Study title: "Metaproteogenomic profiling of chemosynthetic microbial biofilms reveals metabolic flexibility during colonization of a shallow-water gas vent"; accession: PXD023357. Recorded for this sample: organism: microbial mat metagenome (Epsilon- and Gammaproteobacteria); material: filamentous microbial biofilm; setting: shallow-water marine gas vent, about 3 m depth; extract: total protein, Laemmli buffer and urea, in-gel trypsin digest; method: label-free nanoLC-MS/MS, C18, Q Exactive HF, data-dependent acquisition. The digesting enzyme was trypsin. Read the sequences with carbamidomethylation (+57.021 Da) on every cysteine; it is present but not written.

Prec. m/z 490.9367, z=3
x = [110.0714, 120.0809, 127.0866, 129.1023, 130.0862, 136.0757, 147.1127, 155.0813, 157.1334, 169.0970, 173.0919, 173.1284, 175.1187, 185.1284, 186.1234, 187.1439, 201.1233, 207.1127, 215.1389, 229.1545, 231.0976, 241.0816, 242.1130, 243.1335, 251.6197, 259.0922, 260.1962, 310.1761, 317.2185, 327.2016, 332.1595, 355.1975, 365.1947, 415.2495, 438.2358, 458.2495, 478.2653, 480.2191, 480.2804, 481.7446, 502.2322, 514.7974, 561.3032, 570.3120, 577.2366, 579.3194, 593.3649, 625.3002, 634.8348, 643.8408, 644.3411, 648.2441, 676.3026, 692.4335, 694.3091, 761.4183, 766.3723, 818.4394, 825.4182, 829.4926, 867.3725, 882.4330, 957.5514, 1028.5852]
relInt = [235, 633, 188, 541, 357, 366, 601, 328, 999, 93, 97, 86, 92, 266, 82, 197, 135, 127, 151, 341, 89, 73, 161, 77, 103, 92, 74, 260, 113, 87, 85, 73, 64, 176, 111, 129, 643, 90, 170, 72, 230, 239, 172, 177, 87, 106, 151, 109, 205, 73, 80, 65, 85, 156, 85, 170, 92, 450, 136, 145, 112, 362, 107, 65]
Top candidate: ALEEAGAHVIYGIK (0.99)
Modified residues: none | Formula: C67H107N17O20 | Monoisotopic mass: 1469.7878 Da | Precursor error: +0.3 ppm | Bond coverage: 11 of 13 | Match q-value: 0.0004 | Measured neutral mass: 1469.788 Da | Order taken from the database: A1-L2, G6-A7
Peak labels: a2 157.1334, y1 147.1127, y1-H2O 129.1023, immonium Y 136.0757, y1-NH3 130.0862, b2 185.1284, y10^2+ 514.7974, immonium H 110.0714, y12-H2O^2+ 634.8348, y11-H2O^2+ 570.3120, y7^2+ 415.2495, y4 480.2804, y6 692.4335, y5 593.3649, y7 829.4926, y3 317.2185, y9 957.5514, y11^2+ 579.3194, y12^2+ M+1 644.3411, y2 260.1962, y12^2+ 643.8408, y10 1028.5852, GAHV internal 365.1947